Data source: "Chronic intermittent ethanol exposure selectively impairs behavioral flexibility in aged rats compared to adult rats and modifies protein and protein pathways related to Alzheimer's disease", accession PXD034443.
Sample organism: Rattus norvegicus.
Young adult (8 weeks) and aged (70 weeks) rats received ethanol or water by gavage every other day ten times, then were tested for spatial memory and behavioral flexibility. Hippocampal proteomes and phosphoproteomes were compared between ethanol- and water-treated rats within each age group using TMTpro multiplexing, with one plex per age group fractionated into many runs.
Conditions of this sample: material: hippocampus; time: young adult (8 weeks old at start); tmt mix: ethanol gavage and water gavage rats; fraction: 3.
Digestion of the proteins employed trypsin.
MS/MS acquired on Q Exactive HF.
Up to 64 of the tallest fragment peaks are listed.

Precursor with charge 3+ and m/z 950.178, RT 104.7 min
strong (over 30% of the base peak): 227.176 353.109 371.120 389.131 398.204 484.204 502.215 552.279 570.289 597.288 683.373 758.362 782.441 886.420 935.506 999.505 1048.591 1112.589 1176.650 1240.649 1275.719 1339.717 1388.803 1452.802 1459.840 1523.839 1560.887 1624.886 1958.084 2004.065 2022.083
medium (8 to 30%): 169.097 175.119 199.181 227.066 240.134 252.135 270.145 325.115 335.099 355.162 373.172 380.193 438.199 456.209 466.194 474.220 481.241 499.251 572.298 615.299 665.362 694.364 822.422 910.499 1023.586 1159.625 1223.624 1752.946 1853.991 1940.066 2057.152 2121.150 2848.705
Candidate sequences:
* EDGSIIIVPATQTAIVQLLQGEHM(ox)LR - 95%
Modified residues: oxidation on M24; Formula: C124H210N34O40S; Cleavages seen: 18 of 25; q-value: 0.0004; Protein match: WD repeat-containing protein 7 (Wdr7, Q9ERH3)
Peak annotations: int PA (169.10), y1 (175.12), int II-28 (199.18), b2-18 (227.07), int II (227.18), int PAT-18 (252.14), int PAT (270.15), b4-18 (371.12), int DGSI (373.17), b4 (389.13), int PATQ (398.20), a5 (474.22), b5-18 (484.20), int PATQT (499.25), b5 (502.22), int PATQTA (570.29), y4 (572.30), b6-18 (597.29), b6 (615.30), y6-64 (694.36), y6 (758.36), y7-64 (822.42), y7 (886.42), y8-64 (935.51), y8 (999.51), y9-64 (1048.59), y9 (1112.59), y10-64 (1176.65), y10-17 (1223.62), y10 (1240.65), y11-64 (1275.72), y11 (1339.72), y12-64 (1388.80), y12 (1452.80), y13-64 (1459.84), y13 (1523.84), y14-64 (1560.89), y14 (1624.89), y15 (1752.95), y16 (1853.99), y18-64 (1958.08), y18-18 (2004.07), y18 (2022.08), y19-64 (2057.15), y19 (2121.15)